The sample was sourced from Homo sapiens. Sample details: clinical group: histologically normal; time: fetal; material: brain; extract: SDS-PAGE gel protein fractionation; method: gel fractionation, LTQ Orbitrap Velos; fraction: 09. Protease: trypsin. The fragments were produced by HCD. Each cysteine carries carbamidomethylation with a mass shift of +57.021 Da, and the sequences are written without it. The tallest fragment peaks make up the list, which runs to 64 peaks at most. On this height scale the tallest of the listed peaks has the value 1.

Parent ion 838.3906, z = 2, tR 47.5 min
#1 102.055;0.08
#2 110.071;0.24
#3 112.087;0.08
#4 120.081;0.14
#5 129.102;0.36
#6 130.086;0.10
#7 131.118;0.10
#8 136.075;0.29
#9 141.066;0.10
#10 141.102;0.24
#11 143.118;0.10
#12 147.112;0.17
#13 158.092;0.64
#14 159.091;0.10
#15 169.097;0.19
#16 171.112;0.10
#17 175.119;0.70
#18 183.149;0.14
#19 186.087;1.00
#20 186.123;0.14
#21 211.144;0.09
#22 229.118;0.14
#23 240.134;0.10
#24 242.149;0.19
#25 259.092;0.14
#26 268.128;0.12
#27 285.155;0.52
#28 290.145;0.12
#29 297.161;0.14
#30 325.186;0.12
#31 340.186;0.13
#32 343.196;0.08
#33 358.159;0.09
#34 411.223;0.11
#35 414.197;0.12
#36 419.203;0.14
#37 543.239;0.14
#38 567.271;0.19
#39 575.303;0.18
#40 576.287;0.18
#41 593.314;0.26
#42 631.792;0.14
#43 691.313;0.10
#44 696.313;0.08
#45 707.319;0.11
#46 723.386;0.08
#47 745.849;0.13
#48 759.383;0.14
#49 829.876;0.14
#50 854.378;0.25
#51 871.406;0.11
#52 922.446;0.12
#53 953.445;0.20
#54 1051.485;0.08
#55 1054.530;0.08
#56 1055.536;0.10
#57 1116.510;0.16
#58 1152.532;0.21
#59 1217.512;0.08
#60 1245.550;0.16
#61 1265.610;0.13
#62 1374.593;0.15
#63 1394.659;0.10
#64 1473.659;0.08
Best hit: NAVEEYVYDFRDR
Confidence: 0.99
Calculated monoisotopic mass: 1674.7638 Da; Matched intensity: 64%; Backbone bonds with an ion: 8 of 12; Protein's organism: Homo sapiens; Neutral mass: 1674.767 Da; Stretches of unproven order: N1-A2, Y6-V7, Y8-D9, F10-R11
Explained peaks: 175.12 = y1, 290.15 = y2, 593.31 = y4, 871.41 = y6, 567.27 = y8++, 631.79 = y9++, 696.31 = y10++, 745.85 = y11++, 186.09 = b2, 285.16 = b3, 414.20 = b4, 543.24 = b5, 575.30 = y4-H2O, 576.29 = y4-NH3, 691.31 = y5-NH3, 854.38 = y6-NH3, 953.45 = y7-NH3, 1116.51 = y8-NH3, 1245.55 = y9-NH3, 1374.59 = y10-NH3, 1473.66 = y11-NH3, 268.13 = b3-NH3, 158.09 = a2, 829.88 = p-NH3++, 143.12 = int(AV-CO), 171.11 = int(AV), 229.12 = int(VE), 259.09 = int(EE), 358.16 = int(VEE), 419.20 = int(DFR), 102.06 = imm(E), 112.09 = imm(R-NH3), 120.08 = imm(F), 136.08 = imm(Y)